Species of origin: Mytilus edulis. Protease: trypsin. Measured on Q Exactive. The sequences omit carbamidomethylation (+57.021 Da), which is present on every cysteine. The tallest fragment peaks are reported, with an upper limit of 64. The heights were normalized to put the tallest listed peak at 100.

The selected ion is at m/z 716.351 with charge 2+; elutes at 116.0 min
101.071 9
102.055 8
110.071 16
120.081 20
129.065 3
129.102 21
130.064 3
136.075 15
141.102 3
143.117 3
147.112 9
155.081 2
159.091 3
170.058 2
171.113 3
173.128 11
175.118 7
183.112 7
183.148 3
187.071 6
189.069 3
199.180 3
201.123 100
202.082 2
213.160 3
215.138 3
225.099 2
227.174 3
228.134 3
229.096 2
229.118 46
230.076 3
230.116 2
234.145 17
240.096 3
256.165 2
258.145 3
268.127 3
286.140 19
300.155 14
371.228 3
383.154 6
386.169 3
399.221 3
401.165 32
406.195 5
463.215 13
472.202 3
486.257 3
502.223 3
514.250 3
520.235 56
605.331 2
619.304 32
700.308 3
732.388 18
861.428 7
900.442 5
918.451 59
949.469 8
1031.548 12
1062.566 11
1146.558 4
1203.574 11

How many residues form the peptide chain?
Its length is 15 residues.

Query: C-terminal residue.
K = lysine.

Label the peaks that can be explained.
102.06 imm E | 129.10 y1-H2O | 143.12 int LG-CO | 147.11 y1 | 171.11 int LG | 187.07 int GE | 201.12 a2 | 213.16 int IV | 229.12 b2 | 230.08 int GGD | 234.15 y2 | 258.15 a3 | 268.13 b3-H2O | 286.14 b3 | 300.16 int IGE | 383.15 b4-H2O | 399.22 int LGDI | 401.17 b4 | 406.20 y4 | 463.22 y5 | 486.26 a5 | 502.22 y6-H2O | 514.25 b5 | 520.24 y6 | 619.30 y7 | 700.31 b7 | 732.39 y8 | 861.43 y9 | 900.44 y10-H2O | 918.45 y10 | 1146.56 y12 | 1203.57 y13

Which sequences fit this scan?
DLGDIGEIVGGGDSK
Estimated confidence: 99%